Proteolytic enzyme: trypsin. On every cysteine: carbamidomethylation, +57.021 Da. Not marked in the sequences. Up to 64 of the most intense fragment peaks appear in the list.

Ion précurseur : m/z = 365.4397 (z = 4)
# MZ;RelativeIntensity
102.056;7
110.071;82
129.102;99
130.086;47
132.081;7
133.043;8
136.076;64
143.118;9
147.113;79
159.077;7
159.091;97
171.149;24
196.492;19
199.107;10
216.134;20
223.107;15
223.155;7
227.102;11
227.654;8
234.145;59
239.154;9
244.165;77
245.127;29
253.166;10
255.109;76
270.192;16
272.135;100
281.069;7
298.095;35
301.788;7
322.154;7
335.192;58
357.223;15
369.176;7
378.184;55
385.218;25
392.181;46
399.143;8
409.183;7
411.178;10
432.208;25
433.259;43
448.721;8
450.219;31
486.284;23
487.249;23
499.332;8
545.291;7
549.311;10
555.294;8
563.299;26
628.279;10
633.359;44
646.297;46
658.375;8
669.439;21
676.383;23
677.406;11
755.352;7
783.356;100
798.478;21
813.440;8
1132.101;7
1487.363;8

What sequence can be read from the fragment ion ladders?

The 4+ precursor ion, m/z 365.4397, has neutral mass 1457.730 Da.

y series from the C-terminal end, starting value H2O + H+ (19.018):
y1 147.113: +128.095 = K
y2 234.145: +87.032 = S
y3 335.192: +101.047 = T
y4 450.219: +115.027 = D
y5 563.299: +113.080 = L/I
y6 676.383: +113.084 = L/I
y7 813.440: +137.057 = H
MH+ minus the last y ion: 645.30 = a gap, left open

b-ion ladder, read starting at the N-terminus, from a single proton (1.007):
b2 272.135: +271.128 = a mass that would fit D + R
b3 385.218: +113.083 = L/I
b5 646.297: +261.079 = a mass that would fit C(+57.02) + T, or M(+15.99) + N
b6 783.356: +137.059 = H

Combined: [271.128 Da]L[261.079 Da]HLLDTSK. These steps give only the mass of each gap. L = Leu or Ile.

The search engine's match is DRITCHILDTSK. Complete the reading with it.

DR weighs 271.128, for the gap of 271.128.
TC(cam) weighs 261.078, for the gap of 261.079.
Whole peptide: calculated 1457.730 Da, measured 1457.730.

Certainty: 99%
Assignments: 110.071 [Imm-H] | 129.102 [y1-H2O] | 130.086 [y1-NH3] | 133.043 [Imm-C(cam)] | 147.113 [y1] | 216.134 [y2-H2O] | 234.145 [y2] | 255.109 [b2-NH3] | 270.192 [internal RI] | 272.135 [b2] | 298.095 [internal CH] | 335.192 [y3] | 357.223 [a3] | 385.218 [b3] | 392.181 [b6++] | 399.143 [internal TCH] | 411.178 [internal CHI] | 432.208 [y4-H2O] | 448.721 [b7++] | 450.219 [y4] | 545.291 [y5-H2O] | 563.299 [y5] | 646.297 [b5] | 658.375 [y6-H2O] | 676.383 [y6] | 783.356 [b6] | 813.440 [y7]